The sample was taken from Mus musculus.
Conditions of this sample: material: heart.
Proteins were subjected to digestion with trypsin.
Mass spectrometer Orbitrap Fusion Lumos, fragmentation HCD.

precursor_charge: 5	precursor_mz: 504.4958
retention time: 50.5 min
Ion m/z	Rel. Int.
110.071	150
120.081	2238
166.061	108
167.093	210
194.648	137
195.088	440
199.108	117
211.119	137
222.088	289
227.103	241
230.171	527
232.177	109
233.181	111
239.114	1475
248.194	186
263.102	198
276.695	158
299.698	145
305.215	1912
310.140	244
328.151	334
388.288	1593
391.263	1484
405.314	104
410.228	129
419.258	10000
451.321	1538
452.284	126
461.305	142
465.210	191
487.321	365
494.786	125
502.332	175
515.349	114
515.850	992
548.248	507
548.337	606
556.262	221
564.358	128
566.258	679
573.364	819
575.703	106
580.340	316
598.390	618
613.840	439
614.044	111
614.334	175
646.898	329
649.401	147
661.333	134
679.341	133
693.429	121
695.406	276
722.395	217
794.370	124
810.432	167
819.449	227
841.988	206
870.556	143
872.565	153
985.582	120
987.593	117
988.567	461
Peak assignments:
m/z 451.321: y1
m/z 598.390: y2
m/z 299.698: y2++
m/z 515.850: y3++
m/z 573.364: y4++
m/z 646.898: y5++
m/z 575.703: y6+++
m/z 614.044: y7+++
m/z 239.114: b2
m/z 465.210: b4
m/z 566.258: b5
m/z 679.341: b6
m/z 794.370: b7
m/z 613.840: b8++
m/z 564.358: y4-H2O++
m/z 548.248: b5-H2O
m/z 661.333: b6-H2O
m/z 211.119: a2
m/z 310.140: int(PET-H2O)
m/z 328.151: int(PET)
m/z 556.262: int(PETLD)
m/z 695.406: int(DK[TMTpro]F)
m/z 810.432: int(DK[TMTpro]FD)
m/z 988.567: int(PETLDK[TMTpro])
m/z 110.071: H immonium
m/z 120.081: F immonium
m/z 305.215: whole tag
Peptide matches:
1. THPETLDK[TMTpro]FDK[TMTpro]FK[TMTpro]	99%
PTMs: a TMTpro tag on K8, a TMTpro tag on K11 and a TMTpro tag on K13 | Calculated monoisotopic mass: 2517.4413 Da | Mass error: +0.5 ppm | Backbone bonds with an ion: 10 of 12 | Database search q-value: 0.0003 | Order not fixed by the main ion series: T1-H2, P3-E4